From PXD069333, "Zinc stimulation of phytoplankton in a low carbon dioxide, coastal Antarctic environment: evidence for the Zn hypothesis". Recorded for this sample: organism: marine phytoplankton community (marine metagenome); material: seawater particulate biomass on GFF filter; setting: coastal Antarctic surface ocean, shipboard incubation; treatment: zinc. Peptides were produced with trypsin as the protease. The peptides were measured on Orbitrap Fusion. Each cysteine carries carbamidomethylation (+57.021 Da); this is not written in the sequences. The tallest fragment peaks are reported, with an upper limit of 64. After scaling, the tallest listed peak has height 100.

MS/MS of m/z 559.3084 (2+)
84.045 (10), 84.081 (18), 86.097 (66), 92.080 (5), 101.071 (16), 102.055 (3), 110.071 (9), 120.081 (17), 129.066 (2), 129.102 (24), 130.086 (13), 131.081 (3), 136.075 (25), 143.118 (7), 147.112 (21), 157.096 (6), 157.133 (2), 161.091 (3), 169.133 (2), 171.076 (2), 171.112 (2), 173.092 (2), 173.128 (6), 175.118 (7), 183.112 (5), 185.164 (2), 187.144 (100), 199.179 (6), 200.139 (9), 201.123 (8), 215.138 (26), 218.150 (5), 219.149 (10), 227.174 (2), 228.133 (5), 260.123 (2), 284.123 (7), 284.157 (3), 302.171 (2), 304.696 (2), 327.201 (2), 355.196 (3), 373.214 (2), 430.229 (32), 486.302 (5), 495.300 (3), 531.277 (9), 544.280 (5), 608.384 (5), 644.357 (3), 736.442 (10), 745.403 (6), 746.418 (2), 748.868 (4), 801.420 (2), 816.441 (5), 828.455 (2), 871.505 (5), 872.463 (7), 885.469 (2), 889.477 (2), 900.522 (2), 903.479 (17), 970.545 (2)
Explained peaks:
147.112	y1 +K
430.229	y4 +PAD
531.277	y5 +T
644.357	y6 +L
745.403	y7 +T
816.441	y8 +A
903.479	y9 +S
215.138	b2 +TL
302.171	b3 +S
373.214	b4 +A
129.102	y1-18
130.086	y1-17
885.469	y9-18
284.157	b3-18
355.196	b4-18
187.144	a2
173.092	int(AT)
173.128	int(LS-28)
183.112	int(LS-18)
201.123	int(LS)
260.123	int(SAT)
284.123	int(PAD)
84.081	imm K-17
86.097	imm L/I
Top hit: TLSATLTPADK (confidence 95%)
Modifications: none
Formula: C48H84N12O18
Bond coverage: 7 of 10
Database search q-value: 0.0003
Observed mass: 1116.602 Da
Residues whose order the peaks leave open: T1-L2, P8-D10